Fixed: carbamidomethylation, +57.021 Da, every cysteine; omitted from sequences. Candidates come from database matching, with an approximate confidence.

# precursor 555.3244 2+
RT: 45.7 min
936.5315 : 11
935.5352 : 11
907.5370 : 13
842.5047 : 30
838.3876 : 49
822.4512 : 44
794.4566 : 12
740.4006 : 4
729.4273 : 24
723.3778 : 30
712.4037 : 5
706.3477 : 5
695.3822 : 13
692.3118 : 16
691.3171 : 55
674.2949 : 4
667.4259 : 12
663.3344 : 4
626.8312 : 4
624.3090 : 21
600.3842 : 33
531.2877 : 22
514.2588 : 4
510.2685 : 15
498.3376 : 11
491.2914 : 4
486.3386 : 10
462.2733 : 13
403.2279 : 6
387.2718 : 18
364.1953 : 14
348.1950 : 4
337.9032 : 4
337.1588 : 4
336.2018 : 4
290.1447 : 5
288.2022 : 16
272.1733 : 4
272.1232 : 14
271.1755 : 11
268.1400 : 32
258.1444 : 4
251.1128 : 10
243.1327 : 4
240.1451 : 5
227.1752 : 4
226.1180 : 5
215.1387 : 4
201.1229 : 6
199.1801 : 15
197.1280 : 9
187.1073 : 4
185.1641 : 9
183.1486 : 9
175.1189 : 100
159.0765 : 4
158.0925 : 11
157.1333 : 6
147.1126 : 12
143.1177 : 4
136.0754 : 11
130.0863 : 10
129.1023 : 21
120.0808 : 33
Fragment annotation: 175.1189: y1+, 288.2022: y2+, 387.2718: y3+, 486.3386: y4+, 600.3842: y5+, 729.4273: y6+, 842.5047: y7+, 268.1400: b2+, 510.2685: b4+, 624.3090: b5+, 723.3778: b6+, 822.4512: b7+, 935.5352: b8+, 158.0925: y1-NH3+, 271.1755: y2-NH3+, 712.4037: y6-NH3+, 491.2914: y8-NH3++, 251.1128: b2-NH3+, 364.1953: b3-NH3+, 706.3477: b6-NH3+, 240.1451: a2+, 695.3822: a6+, 794.4566: a7+, 907.5370: a8+, 215.1387: LE-CO internal, 243.1327: LE internal, 936.5315: b8+ M+1
Candidates:
1. (pyro)-QRLENVVIR | 0.99
Formula: C48H84N16O14
Precursor error: -0.9 ppm
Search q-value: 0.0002
Protein: 2-oxoglutarate oxidoreductase subunit KorA (korA, O53182)
Residues: 24-32
Protein's organism: Mycobacterium tuberculosis
Likely also present: GDVFCQLDR, 2+, precursor 555.26. Ions: 272.1232: b3+, 290.1447: y2+, 403.2279: y3+, 531.2877: y4+, 691.3171: y5+, 838.3876: y6+

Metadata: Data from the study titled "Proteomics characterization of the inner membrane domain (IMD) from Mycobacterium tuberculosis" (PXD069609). The sample under study is from Mycobacterium tuberculosis TBR27. Recorded for this sample: material: inner membrane domain fraction; medium: Middlebrook 7H9 with OADC. Protease used: trypsin. Spectrometer: Q Exactive.